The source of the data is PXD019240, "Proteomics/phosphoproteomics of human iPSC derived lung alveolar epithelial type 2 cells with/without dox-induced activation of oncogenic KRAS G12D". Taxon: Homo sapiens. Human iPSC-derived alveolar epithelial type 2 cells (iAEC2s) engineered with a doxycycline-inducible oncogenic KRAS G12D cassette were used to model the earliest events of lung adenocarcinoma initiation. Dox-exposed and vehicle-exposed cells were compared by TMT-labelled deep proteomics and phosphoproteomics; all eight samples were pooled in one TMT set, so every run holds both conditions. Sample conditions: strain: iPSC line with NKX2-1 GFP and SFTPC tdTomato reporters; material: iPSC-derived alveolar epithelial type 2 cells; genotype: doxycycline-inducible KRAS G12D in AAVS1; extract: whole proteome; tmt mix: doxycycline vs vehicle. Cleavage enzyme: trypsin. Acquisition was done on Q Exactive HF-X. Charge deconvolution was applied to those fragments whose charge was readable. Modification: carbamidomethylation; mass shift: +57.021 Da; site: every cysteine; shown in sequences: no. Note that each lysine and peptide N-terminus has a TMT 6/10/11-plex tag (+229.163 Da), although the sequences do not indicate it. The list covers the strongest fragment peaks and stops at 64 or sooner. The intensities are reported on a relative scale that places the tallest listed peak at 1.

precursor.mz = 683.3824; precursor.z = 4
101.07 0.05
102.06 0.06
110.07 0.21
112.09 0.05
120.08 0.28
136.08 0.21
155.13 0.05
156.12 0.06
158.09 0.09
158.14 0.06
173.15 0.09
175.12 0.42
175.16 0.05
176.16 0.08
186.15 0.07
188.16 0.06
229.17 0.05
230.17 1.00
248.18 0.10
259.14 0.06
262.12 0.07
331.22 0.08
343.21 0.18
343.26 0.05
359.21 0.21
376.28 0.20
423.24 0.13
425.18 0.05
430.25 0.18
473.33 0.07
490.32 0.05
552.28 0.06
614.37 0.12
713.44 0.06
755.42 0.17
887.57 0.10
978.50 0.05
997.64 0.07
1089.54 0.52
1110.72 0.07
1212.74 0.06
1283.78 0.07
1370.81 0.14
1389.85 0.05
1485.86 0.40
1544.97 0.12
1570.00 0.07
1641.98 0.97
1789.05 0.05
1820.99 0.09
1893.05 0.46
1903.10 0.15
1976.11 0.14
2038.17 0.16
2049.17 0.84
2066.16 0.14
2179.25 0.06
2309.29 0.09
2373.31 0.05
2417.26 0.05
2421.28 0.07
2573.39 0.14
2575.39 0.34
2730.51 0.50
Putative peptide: EAPIDKKGN[+0.9840]FNYIEFTR - 98%
Modified residues: deamidation on N9
Elemental formula: C117[13C]12H199N26[15N]3O35
Matched intensity: 54%
Neutral mass: 2729.500 Da
Residues the ladder does not order: P3-D5, K6-N9, F15-T16
Annotation:
- 175.12: y1
- 423.24: y3
- 552.28: y4
- 1089.54: y8
- 1976.11: y12
- 359.21: b1
- 430.25: b2
- 755.42: b5
- 1641.98: b9
- 1789.05: b10
- 1903.10: b11
- 2066.16: b12
- 2179.25: b13
- 158.09: y1-17
- 259.14: y2-17
- 331.22: a1
- 2038.17: a12
- 2730.51: p
- 425.18: FNY internal
- 887.57: DKKG internal
- 102.06: imm E
- 112.09: imm R-17
- 120.08: imm F
- 136.08: imm Y
- 230.17: tag ion